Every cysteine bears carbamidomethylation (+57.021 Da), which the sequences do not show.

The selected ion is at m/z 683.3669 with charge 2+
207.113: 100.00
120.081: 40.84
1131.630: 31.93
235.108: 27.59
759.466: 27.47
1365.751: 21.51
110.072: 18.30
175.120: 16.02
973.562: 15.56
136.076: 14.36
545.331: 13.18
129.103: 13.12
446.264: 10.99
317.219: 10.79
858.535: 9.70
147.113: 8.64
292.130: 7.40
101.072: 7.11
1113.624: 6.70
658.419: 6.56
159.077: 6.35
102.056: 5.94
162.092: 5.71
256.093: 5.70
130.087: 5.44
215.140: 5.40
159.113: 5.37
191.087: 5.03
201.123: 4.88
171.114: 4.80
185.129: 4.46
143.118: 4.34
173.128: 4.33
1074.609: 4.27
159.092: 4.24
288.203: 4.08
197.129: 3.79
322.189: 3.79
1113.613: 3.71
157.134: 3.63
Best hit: SFGTDVTIVEGLK
P(correct): 99%
Modified residues: none; Monoisotopic mass: 1364.7187 Da; Precursor error: +0.4 ppm; Matched intensity: 75%; Bond coverage: 10 of 12; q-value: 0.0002; Measured neutral mass: 1364.719 Da; Stretches of unproven order: S1-F2, G11-L12
Labelled peaks: y1 at 147.11, y3 at 317.22, y4 at 446.26, y5 at 545.33, y6 at 658.42, y7 at 759.47, y8 at 858.54, y9 at 973.56, y10 at 1074.61, y11 at 1131.63, b2 at 235.11, b3 at 292.13, y1-H2O at 129.10, y1-NH3 at 130.09, y11-H2O at 1113.61, a2 at 207.11, internal-GL-CO at 143.12, internal-GT at 159.08, internal-GL at 171.11, internal-VT-CO at 173.13, internal-TI-H2O at 197.13, internal-VT at 201.12, internal-TI at 215.14, imm(E) at 102.06, imm(F) at 120.08

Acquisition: The sample was obtained from Streptomyces rimosus subsp. rimosus. Conditions of this sample: material: cells. Proteolytic enzyme: trypsin. The measurements were made on Q Exactive HF. Fragments with a clear isotope pattern were recalculated as singly charged ions.